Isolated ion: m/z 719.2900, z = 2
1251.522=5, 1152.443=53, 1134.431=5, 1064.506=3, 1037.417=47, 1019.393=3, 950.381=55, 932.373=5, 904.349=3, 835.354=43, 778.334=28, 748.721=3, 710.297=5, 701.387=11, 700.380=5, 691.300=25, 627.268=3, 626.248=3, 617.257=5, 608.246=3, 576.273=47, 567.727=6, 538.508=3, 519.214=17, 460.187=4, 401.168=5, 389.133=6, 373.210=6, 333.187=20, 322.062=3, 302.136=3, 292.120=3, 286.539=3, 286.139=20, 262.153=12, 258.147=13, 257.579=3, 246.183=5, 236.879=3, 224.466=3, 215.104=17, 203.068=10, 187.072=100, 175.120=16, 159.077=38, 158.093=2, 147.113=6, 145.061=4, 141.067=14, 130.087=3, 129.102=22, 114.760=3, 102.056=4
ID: GEVDSN(+0.98)GSDGGEASR
Chance of being right: 99%
Also possible: -
Mods: deamidation on N6; Intensity explained: 84%; Backbone bonds with an ion: 11 of 14; Organism: Homo sapiens; Observed mass: 1436.565 Da; Stretches of unproven order: G1-E2, G10-E12
Peaks accounted for: y1 at 175.120; y2 at 262.153; y3 at 333.187; y6 at 576.273; y7 at 691.300; y8 at 778.334; y9 at 835.354; y10 at 950.381; y11 at 1037.417; y11²⁺ at 519.214; y12 at 1152.443; y13 at 1251.522; y13²⁺ at 626.248; b2 at 187.072; b3 at 286.139; b4 at 401.168; y1-NH3 at 158.093; y10-H2O at 932.373; y11-H2O at 1019.393; y12-H2O at 1134.431; y12-H2O²⁺ at 567.727; y13-H2O²⁺ at 617.257; a2 at 159.077; a3 at 258.147; precursor-H2O²⁺ at 710.297; int(GS) at 145.061; int(DS) at 203.068; int(VD) at 215.104; int(VDS) at 302.136; imm(E) at 102.056

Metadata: The specimen is from Homo sapiens. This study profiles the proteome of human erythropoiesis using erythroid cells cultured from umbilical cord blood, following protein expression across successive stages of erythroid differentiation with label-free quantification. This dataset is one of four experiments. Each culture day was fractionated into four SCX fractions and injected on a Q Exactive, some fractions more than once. Conditions of this sample: material: erythroid cells differentiated from umbilical cord blood; fraction: SCX fraction 1; method: label-free, Q Exactive. Peptides were produced with trypsin as the protease. Fragmentation | HCD.